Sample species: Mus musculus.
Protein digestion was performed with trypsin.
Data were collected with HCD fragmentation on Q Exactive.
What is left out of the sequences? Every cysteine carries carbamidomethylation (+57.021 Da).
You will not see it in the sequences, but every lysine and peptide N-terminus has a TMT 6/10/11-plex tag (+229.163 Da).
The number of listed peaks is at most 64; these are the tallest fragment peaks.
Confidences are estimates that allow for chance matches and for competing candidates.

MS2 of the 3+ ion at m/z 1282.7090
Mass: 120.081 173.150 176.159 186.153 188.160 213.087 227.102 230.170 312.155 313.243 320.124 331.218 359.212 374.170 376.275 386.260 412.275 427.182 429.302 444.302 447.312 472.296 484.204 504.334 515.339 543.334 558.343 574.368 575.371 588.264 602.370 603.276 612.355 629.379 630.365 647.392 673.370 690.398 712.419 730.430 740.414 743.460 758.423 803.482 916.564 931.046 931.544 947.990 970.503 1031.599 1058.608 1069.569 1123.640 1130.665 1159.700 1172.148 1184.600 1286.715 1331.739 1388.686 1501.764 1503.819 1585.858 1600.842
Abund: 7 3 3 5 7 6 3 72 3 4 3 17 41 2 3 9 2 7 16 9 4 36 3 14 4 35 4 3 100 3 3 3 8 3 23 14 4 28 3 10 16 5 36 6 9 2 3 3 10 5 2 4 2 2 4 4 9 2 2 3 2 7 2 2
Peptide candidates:
- ELASQPDVDGFLVGGASLKPEFVDIIN[Deamidated]AKQ, probability 99%
PTMs: deamidation on N27
Theoretical neutral mass: 3845.1071 Da
Precursor mass error: -0.5 ppm
Intensity explained: 87%
Bonds covered: 20 of 29
Protein: Triosephosphate isomerase (Tpi1, P17751)
Protein's organism: Mus musculus
Residues the ladder does not order: P6-D7, G10-F11, G14-L18, P20-F22, K29-Q30
Fragment matches:
- 504.33: y2
- 575.37: y3
- 690.40: y4
- 803.48: y5
- 916.56: y6
- 1031.60: y7
- 1130.67: y8
- 1503.82: y11
- 931.05: y12^2
- 1123.64: y17^2
- 359.21: b1
- 472.30: b2
- 543.33: b3
- 630.37: b4
- 758.42: b5
- 970.50: b7
- 1069.57: b8
- 1184.60: b9
- 1388.69: b11
- 1501.76: b12
- 1600.84: b13
- 1172.15: b19^2
- 558.34: y3-17
- 673.37: y4-17
- 612.36: b4-18
- 740.41: b5-18
- 331.22: a1
- 444.30: a2
- 515.34: a3
- 602.37: a4
- 730.43: a5
- 213.09: internal PD
- 227.10: internal PE
- 312.16: internal PDV
- 320.12: internal DGF
- 374.17: internal PEF
- 427.18: internal PDVD
- 429.30: internal AK
- 484.20: internal PDVDG
- 588.26: internal PEFVD
- 120.08: immonium F
- 230.17: cleaved tag
- 931.54: y12^2 isotope